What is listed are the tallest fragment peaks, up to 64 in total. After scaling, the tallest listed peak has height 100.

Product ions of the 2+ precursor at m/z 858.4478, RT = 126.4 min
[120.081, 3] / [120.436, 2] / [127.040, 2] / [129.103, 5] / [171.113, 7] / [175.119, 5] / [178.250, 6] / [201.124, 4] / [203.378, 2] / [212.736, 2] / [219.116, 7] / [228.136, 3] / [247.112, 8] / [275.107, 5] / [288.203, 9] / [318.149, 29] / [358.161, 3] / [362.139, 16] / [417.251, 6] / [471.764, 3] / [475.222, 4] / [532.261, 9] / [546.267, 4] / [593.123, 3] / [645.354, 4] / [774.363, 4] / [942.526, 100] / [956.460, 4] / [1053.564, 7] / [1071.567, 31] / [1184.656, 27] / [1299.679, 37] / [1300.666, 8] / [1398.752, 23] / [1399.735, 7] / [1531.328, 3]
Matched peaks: 171.113: b2, 175.119: y1, 201.124: TV internal, 219.116: VM[Oxidation]-28 internal, 247.112: VM[Oxidation] internal, 288.203: y2, 318.149: b3, 358.161: DLE internal, 362.139: M[Oxidation]VD internal, 417.251: y3, 471.764: y8^2+, 475.222: M[Oxidation]VDL internal, 645.354: y5, 774.363: b7, 942.526: y8, 1053.564: y9-18, 1071.567: y9, 1184.656: y10, 1299.679: y11, 1398.752: y12
Potential peptides:
  AVM[Oxidation]VDLEPTVIDEIR 0.99
Mods: oxidation on M3; Theoretical neutral mass: 1714.8811 Da; Bond coverage: 10 of 14; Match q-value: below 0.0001; Neutral mass: 1714.881 Da; Order not fixed by the main ion series: A1-V2, P8-V10, I11-D12

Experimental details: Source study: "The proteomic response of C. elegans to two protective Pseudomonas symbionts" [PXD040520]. Organism: Caenorhabditis elegans. About 1,500 worms per replicate were lysed with SDS/guanidinium buffer, sonicated with glass beads, reduced, alkylated and digested by SP3. Label-free DDA HCD nanoLC-MS/MS used a 2 h gradient on a 50 cm C18 column with an Orbitrap Fusion Lumos. Recorded for this sample: material: whole body; genotype: wild type; treatment: Escherichia coli OP50 (control); time: 12 h post L4 (young adult); medium: peptone-free medium plates. The sample was digested using trypsin. The instrument in this experiment was Orbitrap Fusion Lumos; ions were fragmented by HCD.